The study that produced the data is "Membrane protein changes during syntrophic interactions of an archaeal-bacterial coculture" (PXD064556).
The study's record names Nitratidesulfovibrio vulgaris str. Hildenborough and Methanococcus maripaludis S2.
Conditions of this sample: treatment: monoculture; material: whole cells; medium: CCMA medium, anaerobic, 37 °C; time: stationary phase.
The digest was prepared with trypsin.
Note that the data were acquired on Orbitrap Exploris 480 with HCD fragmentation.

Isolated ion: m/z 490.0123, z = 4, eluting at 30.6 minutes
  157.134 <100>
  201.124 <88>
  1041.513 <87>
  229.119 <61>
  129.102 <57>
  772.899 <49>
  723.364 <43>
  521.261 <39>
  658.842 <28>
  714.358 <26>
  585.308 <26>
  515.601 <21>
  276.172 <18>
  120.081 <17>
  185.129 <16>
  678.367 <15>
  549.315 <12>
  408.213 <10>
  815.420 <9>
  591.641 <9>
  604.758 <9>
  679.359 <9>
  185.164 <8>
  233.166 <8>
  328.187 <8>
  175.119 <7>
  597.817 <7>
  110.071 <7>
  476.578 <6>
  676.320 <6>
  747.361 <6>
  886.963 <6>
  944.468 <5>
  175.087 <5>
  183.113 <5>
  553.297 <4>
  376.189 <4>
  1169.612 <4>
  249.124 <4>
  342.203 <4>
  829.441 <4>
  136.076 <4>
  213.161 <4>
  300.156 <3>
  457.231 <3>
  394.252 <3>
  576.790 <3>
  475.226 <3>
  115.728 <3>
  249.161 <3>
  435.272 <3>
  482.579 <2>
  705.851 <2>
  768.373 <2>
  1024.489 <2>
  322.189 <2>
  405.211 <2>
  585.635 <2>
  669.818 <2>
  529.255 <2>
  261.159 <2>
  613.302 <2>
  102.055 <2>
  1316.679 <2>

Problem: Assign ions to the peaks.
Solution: y1 +R 175.119 | y2 +F 322.189 | y3 +L 435.272 | y4 +N 549.315 | y6 +HE 815.420 | y6++ 408.213 | y7 +E 944.468 | y8 +P 1041.513 | y8++ 521.261 | y9 +K 1169.612 | y9++ 585.308 | y10 +F 1316.679 | y10++ 658.842 | y11++ +E 723.364 | y11+++ 482.579 | y12++ +V 772.899 | y12+++ 515.601 | y13++ +L 829.441 | y13+++ 553.297 | y14++ +D 886.963 | y14+++ 591.641 | b2 +AI 185.129 | b3 +D 300.156 | y8-NH3 1024.489 | y9-NH3++ 576.790 | y11-H2O++ 714.358 | a2 157.134 | int. LV-CO 185.164 | int. ID-CO 201.124 | int. LV 213.161 | int. ID 229.119 | int. LF-CO 233.166 | int. LF 261.159 | int. FK 276.172 | int. DLV 328.187 | int. IDL 342.203 | int. VEF 376.189 | int. DLVE 457.231 | immonium E 102.055 | immonium H 110.071 | immonium F 120.081

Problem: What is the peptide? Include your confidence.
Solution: AIDLVEFKPEHENLFR - very strong, 99%

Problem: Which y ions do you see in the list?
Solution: y1, y2, y3, y4, y6, y7, y8, y9, y10, y11, y12, y13 and y14.